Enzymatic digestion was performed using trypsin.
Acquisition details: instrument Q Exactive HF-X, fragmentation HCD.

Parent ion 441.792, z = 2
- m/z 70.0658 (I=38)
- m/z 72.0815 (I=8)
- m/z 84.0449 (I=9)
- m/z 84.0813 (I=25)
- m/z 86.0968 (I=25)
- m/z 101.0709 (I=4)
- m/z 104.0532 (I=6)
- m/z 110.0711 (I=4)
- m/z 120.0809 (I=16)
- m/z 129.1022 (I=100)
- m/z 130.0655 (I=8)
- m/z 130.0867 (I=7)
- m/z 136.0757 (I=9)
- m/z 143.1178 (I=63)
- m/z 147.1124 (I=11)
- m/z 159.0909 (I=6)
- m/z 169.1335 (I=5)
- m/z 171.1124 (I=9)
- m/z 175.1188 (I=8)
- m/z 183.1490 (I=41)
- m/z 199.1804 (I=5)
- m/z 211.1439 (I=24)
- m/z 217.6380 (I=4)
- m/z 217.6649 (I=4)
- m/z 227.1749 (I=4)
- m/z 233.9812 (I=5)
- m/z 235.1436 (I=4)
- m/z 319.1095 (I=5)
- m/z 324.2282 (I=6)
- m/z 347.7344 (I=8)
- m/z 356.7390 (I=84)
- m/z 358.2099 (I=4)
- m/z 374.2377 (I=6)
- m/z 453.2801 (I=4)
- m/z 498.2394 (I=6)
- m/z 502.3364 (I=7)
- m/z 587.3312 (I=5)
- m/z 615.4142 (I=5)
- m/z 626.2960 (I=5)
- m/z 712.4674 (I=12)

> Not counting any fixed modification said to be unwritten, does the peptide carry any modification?
Nope.

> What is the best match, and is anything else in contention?
1) GIPLKNIK - near certain, 99%

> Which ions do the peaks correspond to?
  147.1124 y1 +K
  374.2377 y3 +NI
  502.3364 y4 +K
  615.4142 y5 +L
  712.4674 y6 +P
  356.7390 y6²⁺
  171.1124 b2 +GI
  129.1022 y1-H2O
  130.0867 y1-NH3
  143.1178 a2
  183.1490 int IP-CO
  211.1439 int IP
  324.2282 int IPL
  453.2801 int PLKN
  70.0658 imm P
  84.0813 imm K-NH3
  86.0968 imm L/I

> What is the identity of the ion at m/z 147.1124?
m/z 147.1124 = y1; the last residue (K), charge 1+.